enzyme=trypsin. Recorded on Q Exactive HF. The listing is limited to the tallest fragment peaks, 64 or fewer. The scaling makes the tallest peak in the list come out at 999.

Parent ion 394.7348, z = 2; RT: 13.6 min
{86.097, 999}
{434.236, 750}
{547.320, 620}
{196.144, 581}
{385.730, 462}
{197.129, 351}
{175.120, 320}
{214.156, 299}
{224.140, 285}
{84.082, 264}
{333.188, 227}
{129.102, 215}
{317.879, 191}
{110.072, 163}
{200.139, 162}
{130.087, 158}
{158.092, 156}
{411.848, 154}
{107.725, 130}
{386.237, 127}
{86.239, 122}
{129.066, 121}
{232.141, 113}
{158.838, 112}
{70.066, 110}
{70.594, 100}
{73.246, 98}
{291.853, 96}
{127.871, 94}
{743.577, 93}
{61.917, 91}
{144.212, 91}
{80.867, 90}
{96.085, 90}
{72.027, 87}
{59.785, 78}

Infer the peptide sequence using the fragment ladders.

From precursor m/z 394.7348 and charge 2+, the neutral mass comes to 787.455 Da.

y ladder as read from the C-terminus, with water plus a proton (19.018) as the base:
y1 175.120: +156.102 = R
y2 232.141: +57.021 = G
y3 333.188: +101.047 = T
y4 434.236: +101.048 = T
y5 547.320: +113.084 = L/I
Intact peptide (MH+) less the final y ion: 241.14 = a gap that fits L/I + Q (order open)

Sequence with mass gaps: {241.14}LTTGR. Each L may be isoleucine.

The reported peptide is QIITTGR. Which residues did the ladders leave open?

- QI: calculated 241.143, observed 241.14
The whole peptide comes to 787.455 Da, against 787.455 measured.

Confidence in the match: near certain
Peak labels: immonium L/I at 86.10, y(1)-NH3 at 158.09, y(1) at 175.12, a(2) at 214.16, b(2)-H2O at 224.14, y(2) at 232.14, y(3) at 333.19, parent-H2O^2+ at 385.73, y(4) at 434.24, y(5) at 547.32